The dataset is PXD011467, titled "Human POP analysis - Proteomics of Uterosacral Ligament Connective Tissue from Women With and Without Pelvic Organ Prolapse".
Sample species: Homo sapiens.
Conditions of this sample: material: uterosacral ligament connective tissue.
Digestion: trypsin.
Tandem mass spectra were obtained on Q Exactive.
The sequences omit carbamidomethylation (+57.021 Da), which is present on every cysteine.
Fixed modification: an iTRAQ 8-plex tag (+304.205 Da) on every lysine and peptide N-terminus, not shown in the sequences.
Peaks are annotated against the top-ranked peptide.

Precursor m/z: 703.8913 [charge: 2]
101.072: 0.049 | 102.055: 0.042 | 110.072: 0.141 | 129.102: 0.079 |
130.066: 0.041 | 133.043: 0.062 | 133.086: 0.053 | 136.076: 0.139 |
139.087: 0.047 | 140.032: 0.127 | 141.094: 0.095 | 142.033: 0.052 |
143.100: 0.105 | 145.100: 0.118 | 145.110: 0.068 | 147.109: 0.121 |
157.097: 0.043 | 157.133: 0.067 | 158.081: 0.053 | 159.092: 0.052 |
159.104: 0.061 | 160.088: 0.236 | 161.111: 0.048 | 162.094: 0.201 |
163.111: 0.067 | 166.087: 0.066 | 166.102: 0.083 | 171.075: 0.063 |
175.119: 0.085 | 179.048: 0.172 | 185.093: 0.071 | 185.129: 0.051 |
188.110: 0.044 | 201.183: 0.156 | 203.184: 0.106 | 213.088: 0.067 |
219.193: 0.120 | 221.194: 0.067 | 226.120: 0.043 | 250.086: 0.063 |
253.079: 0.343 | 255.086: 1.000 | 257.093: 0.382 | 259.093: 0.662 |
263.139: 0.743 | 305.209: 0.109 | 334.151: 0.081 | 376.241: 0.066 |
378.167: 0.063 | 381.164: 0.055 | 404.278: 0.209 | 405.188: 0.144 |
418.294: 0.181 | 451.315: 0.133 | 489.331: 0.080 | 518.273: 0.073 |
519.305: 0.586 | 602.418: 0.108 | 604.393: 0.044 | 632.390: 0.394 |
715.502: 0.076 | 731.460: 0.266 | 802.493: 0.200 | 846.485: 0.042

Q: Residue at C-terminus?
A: F, phenylalanine.

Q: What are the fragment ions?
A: y1 (166.087) | y2 (263.139) | y3 (378.167) | b1 (404.278) | b2 (519.305) | b3 (632.390) | b4 (731.460) | b5 (802.493) | a3 (604.393)

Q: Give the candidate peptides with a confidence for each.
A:
1. VDIVAINDPF, probability 99%